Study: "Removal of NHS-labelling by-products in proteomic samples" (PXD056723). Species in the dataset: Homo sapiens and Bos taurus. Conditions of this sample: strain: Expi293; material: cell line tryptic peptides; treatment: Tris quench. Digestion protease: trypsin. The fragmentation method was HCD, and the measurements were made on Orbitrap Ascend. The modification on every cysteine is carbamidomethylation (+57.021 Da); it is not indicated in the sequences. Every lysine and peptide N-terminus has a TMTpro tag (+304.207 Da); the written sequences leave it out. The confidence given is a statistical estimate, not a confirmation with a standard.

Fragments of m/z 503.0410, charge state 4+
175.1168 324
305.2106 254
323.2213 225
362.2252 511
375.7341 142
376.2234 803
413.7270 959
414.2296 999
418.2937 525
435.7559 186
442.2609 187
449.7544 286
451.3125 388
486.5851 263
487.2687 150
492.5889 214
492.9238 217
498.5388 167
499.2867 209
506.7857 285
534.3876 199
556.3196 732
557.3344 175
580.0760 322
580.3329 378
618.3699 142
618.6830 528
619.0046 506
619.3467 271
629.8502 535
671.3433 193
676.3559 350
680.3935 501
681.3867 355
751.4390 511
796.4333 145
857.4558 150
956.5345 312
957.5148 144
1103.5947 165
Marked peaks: y1 at 175.1168, y4++ at 442.2609, y5++ at 506.7857, y6++ at 556.3196, y7++ at 629.8502, y10++ at 796.4333, b1 at 418.2937, b4 at 751.4390, b4++ at 376.2234, b5++ at 449.7544, b6++ at 499.2867, precursor-H2O++++ at 498.5388, intact tag at 305.2106
Match: LVN[Ammonia-loss]HFVEEFKR (prob. 40%) or another sequence or form (prob. 60%)
Precursor neutral mass: 2008.135 Da